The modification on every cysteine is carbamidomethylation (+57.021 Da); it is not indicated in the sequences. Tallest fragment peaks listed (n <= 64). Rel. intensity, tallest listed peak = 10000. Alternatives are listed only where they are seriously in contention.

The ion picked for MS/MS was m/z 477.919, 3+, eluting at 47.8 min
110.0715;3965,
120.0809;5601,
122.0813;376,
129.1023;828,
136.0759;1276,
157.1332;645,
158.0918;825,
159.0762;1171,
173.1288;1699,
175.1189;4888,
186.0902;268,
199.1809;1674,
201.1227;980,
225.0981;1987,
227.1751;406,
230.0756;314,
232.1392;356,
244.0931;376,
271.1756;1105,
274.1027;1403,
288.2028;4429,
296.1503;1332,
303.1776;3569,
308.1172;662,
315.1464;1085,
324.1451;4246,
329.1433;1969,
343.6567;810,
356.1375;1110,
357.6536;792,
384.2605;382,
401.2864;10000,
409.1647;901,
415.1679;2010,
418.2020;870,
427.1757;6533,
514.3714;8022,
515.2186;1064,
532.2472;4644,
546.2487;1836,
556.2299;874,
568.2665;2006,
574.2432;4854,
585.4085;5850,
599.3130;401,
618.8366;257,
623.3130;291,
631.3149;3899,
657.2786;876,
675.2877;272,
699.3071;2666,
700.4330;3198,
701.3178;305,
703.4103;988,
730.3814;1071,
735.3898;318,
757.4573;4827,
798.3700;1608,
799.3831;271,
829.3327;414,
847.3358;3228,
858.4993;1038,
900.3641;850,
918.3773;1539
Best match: HSMAFTGDALLIR
Confidence: very high
Modifications: none | Chemical formula: C63H102N18O18S | Calculated monoisotopic mass: 1430.7340 Da | Bond coverage: 11 of 12 | Source protein: Persulfide dioxygenase ETHE1, mitochondrial (ETHE1, O95571) | Location: 147-159 | Species: Homo sapiens | Measured neutral mass: 1430.735 Da
Identified fragments:
y(3)+: 401.29
y(4)+: 514.37
b(4)+: 427.18
y(5)+: 585.41
immonium F: 120.08
y(1)+: 175.12
b(5)+: 574.24
y(7)+: 757.46
y(2)+: 288.20
immonium H: 110.07
b(8)+: 847.34
y(6)+: 700.43
b(8)-H2O++: 415.17
b(2)+: 225.10
b(6)-H2O++: 329.14
a(5)+: 546.25
internal LL-CO: 199.18
b(9)+: 918.38
internal TGD: 274.10
internal TG: 159.08
b(3)+: 356.14
y(2)-NH3+: 271.18
y(8)+: 858.50
b(4)-H2O+: 409.16
b(6)-H2O+: 657.28
b(5)-H2O+: 556.23
b(9)-H2O+: 900.36
y(1)-NH3+: 158.09
b(7)-H2O++: 357.65
b(8)-H2O+: 829.33
internal LL: 227.18
y(3)-NH3+: 384.26
internal GDA: 244.09
b(6)+: 675.29

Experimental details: Sample source (organism): Homo sapiens. Fragmentation mode: HCD.